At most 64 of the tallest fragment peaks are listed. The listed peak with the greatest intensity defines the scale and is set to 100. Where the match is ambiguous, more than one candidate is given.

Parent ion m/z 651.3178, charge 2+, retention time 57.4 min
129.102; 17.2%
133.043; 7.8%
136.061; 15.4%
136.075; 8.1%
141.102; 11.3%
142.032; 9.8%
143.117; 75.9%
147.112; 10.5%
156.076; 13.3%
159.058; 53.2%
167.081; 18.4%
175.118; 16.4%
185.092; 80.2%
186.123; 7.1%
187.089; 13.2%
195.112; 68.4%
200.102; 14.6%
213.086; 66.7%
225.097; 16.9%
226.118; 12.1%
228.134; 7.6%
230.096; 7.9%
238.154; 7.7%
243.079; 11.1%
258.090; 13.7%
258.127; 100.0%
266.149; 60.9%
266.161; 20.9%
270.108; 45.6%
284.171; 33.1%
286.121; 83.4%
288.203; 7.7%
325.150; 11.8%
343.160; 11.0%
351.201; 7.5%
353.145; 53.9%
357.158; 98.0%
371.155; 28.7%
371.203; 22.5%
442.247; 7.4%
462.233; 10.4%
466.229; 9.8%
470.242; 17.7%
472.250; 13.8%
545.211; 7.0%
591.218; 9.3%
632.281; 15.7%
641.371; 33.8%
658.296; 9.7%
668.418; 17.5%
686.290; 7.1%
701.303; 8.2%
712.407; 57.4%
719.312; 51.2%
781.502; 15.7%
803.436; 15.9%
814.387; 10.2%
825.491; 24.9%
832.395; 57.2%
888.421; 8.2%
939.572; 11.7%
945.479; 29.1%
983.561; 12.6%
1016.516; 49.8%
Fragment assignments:
y1 +K: 147.112
y2 +H: 284.171
y3 +S: 371.203
y4 +T: 472.250
y5 +C[Carbamidomethyl]: 632.281
y6 +S: 719.312
y7 +L: 832.395
y8 +L: 945.479
y9 +A: 1016.516
b2 +[Delta:H(2)C(2)]-VC[Carbamidomethyl]: 286.121
b3 +A: 357.158
b4 +L: 470.242
y1-H2O: 129.102
y2-H2O: 266.161
y6-H2O: 701.303
y7-H2O: 814.387
a2: 258.127
a4: 442.247
immonium C(cam): 133.043
Possible peptides:
  [Delta:H(2)C(2)]-VC[Carbamidomethyl]ALLSC[Carbamidomethyl]TSHK [good, 90%]
Precursor error: -4.4 ppm
Backbone bonds with an ion: 9 of 10
From protein: Aldo-keto reductase family 1 member B1 (AKR1B1, P15121)
Neutral mass: 1300.621 Da

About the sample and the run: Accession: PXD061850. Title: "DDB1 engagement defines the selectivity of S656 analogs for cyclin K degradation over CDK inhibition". The specimen is from Homo sapiens. For digestion, trypsin was used. The instrument in this experiment was Q Exactive HF; ions were fragmented by HCD.